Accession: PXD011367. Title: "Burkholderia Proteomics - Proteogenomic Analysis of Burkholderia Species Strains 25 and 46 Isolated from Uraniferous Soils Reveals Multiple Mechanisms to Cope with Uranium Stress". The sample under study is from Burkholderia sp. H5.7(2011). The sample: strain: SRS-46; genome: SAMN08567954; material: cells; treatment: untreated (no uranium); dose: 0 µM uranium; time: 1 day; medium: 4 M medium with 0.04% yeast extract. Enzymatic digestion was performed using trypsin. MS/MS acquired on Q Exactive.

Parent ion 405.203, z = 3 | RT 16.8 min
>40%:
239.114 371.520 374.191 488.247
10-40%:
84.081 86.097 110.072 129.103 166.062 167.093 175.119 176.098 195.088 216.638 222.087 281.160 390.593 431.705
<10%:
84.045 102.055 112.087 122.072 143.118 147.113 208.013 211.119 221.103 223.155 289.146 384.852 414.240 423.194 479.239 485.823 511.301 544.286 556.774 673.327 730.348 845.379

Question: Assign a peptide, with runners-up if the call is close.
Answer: THIDGEETRR
Confidence in the match: very high
Other candidates: none

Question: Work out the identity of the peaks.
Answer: y8++ = 488.247 | y6++ = 374.191 | y9+++ = 371.520 | b2+ = 239.114 | y7++ = 431.705 | Imm-H = 110.072 | y3++ = 216.638 | y1+ = 175.119 | Imm-L/I = 86.097 | y4++ = 281.160 | a2+ = 211.119 | y7-NH3+ = 845.379 | Imm-E-H2O = 84.045 | b2-H2O+ = 221.103 | y4-NH3+ = 544.286 | Imm-E = 102.055 | Imm-R-NH3 = 112.087 | y9++ = 556.774 | y8-H2O++ = 479.239 | y5-NH3+ = 673.327 | y7-NH3++ = 423.194 | y6-NH3+ = 730.348